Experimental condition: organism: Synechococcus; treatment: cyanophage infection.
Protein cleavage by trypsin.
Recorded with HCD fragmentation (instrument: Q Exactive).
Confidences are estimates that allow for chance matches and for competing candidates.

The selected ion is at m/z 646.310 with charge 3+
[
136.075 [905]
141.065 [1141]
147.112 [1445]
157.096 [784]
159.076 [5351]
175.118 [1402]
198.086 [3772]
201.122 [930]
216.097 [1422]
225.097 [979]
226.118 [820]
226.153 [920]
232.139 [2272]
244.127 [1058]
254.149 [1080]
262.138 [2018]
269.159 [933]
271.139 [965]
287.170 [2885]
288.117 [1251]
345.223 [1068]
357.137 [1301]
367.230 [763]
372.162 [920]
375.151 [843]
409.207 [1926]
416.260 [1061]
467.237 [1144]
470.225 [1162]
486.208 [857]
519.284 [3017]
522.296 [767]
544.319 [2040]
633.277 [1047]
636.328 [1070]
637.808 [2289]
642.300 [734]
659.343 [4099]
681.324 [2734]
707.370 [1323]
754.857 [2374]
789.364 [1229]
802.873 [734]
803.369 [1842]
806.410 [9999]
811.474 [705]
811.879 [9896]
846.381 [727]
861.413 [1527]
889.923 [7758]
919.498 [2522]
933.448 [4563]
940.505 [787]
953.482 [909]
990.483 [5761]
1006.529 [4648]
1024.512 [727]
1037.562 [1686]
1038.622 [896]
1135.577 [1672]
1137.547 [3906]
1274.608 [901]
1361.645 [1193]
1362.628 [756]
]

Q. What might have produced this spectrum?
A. KGENFSHFGPEANLFDK
Probability: 0.99

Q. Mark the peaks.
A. y1 147.112, y2-H2O 244.127, y2 262.138, a3 287.170, int FSH 372.162, y3 409.207, y8 2+ 467.237, int NFSH 486.208, y5 636.328, y11 2+ 637.808, y12 2+ 681.324, y6 707.370, y13 2+ 754.857, y14-H2O 2+ 802.873, y14-NH3 2+ 803.369, y14 2+ 811.879, y9 990.483, y10 1137.547, y11 1274.608, y12 1361.645

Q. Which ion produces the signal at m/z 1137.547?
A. m/z 1137.547 = y10; the last 10 residues (FGPEANLFDK), charge 1+.

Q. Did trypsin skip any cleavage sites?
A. 1, namely after K1.

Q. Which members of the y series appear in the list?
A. y1, y2, y3, y5, y6, y8, y9, y10, y11, y12, y13 and y14.